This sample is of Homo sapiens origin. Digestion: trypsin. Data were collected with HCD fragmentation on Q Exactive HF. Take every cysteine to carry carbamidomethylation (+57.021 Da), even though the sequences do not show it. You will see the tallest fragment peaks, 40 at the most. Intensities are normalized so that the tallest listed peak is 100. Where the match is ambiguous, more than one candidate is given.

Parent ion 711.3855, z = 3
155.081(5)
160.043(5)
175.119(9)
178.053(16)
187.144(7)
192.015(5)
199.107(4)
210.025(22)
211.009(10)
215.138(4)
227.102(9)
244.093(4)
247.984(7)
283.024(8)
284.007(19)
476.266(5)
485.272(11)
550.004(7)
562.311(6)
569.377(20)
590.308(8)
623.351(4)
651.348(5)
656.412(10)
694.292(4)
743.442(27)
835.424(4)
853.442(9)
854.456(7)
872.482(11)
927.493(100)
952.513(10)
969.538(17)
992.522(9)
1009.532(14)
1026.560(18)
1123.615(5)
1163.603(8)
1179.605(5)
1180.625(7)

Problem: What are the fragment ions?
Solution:
internal-GP	155.08
y1	175.12
a2	187.14
internal-PE-CO	199.11
b2	215.14
internal-PE	227.10
y9-H2O++	476.27
y9++	485.27
y11++	562.31
y5	569.38
b6	623.35
y6	656.41
y7	743.44
b8-H2O	835.42
b8	853.44
y8	872.48
b9	952.51
y9	969.54
b10	1009.53
y10	1026.56
y11	1123.62
b12	1163.60
y12	1180.63

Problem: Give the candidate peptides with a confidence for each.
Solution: ITTVAHTEVGPGPESSPVVVR (prob. 0.99)

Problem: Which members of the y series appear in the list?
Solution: y1, y5, y6, y7, y8, y9, y10, y11 and y12.

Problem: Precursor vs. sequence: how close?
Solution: Calc. m/z 711.3831, error +3.4 ppm.

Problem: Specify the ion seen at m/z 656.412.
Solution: m/z 656.412 is labelled y6, which refers to the last 6 residues (SPVVVR), charge 1+.